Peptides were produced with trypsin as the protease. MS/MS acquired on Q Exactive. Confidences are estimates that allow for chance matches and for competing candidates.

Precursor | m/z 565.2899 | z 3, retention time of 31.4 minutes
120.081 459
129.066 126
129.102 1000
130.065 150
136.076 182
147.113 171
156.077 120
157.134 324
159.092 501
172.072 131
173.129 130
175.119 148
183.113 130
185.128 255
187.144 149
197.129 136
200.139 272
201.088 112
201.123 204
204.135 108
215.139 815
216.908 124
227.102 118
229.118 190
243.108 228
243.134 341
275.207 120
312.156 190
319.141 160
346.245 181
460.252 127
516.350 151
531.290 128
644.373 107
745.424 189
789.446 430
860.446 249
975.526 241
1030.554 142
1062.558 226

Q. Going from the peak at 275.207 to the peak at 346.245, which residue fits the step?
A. Observed 71.038, residue mass 71.037, matched to alanine (A).

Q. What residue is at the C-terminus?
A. Lysine, symbol K.

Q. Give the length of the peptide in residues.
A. 16 amino acid residues.

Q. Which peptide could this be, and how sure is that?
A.
  LEAGNFSWGSEGIAKK (confidence 99%)

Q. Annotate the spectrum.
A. 147.113 (y(1)); 275.207 (y(2)); 346.245 (y(3)); 516.350 (y(5)); 789.446 (y(8)); 975.526 (y(9)); 1062.558 (y(10)); 243.134 (b(2)); 129.102 (y(1)-H2O); 215.139 (a(2)); 243.108 (internal AGN); 319.141 (internal GNF); 120.081 (immonium F); 159.092 (immonium W)

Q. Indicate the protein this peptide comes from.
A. 40S ribosomal protein S8 (AA0117_g7983, A0A177E1U9, Alternaria alternata), residues 60 to 75.

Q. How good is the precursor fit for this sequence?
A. Error +0.4 ppm vs. calculated m/z 565.2897.

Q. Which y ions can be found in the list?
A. y1, y2, y3, y5, y8, y9 and y10.